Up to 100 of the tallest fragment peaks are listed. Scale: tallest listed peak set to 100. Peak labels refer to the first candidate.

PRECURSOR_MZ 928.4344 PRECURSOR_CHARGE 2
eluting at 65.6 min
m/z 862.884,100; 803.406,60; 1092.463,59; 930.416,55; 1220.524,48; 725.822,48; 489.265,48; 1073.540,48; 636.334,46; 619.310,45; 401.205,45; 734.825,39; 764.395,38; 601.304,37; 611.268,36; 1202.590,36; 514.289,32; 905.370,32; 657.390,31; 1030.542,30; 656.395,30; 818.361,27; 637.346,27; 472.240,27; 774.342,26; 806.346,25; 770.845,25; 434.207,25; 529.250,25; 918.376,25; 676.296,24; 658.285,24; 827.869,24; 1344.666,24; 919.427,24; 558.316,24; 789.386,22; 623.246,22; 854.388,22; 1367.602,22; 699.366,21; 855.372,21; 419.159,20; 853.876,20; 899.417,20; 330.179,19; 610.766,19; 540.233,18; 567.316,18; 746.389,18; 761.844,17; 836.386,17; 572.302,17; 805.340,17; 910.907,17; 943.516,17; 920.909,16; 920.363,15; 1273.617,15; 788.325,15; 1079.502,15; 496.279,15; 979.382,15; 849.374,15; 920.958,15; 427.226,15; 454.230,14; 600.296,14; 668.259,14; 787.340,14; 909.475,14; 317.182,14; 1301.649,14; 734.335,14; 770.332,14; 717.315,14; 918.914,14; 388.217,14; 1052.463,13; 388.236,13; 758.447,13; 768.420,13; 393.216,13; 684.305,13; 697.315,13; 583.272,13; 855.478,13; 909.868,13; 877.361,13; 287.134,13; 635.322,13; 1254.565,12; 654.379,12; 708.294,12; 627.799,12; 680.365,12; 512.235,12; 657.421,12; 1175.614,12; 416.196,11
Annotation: b15^2 at 862.884 | b9 at 1092.463 | b10 at 1220.524 | b12-H2O^2 at 725.822 | y5 at 489.265 | y6 at 636.334 | y6-NH3 at 619.310 | b12^2 at 734.825 | y7 at 764.395 | b14-H2O^2 at 818.361 | y5-NH3 at 472.240 | b5-H2O at 529.250 | b6 at 676.296 | b6-H2O at 658.285 | precursor-H2O^2 at 919.427 | b11 at 1367.602 | b4 at 419.159 | b15-H2O^2 at 853.876 | b10^2 at 610.766 | y7-H2O at 746.389 | b7 at 805.340 | b8 at 979.382 | y3 at 317.182 | b13^2 at 770.332 | y4 at 388.217 | b11^2 at 684.305 | internal-TAN at 287.134 | internal-C[Propionamide]LQ at 416.196
Proposed peptides: {"EGMTKEEC[Propionamide]LQFTANAL": "almost certain"}
Elemental formula: C78H126N20O28S2
Calculated mass: 1854.8492 Da
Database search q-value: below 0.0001
Source protein: Proteasome subunit beta type-6 (PSMB6, P28072)
Taxon: Homo sapiens
Order not fixed by the main ion series: E1-T4, K5-E6, N14-A15

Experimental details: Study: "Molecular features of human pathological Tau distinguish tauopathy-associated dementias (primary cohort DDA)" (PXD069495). The sample was sourced from Homo sapiens. Recorded for this sample: material: cerebral cortex; clinical group: chronic traumatic encephalopathy; extract: sarkosyl-insoluble fraction. Proteins were subjected to digestion with trypsin. The instrument was timsTOF Pro.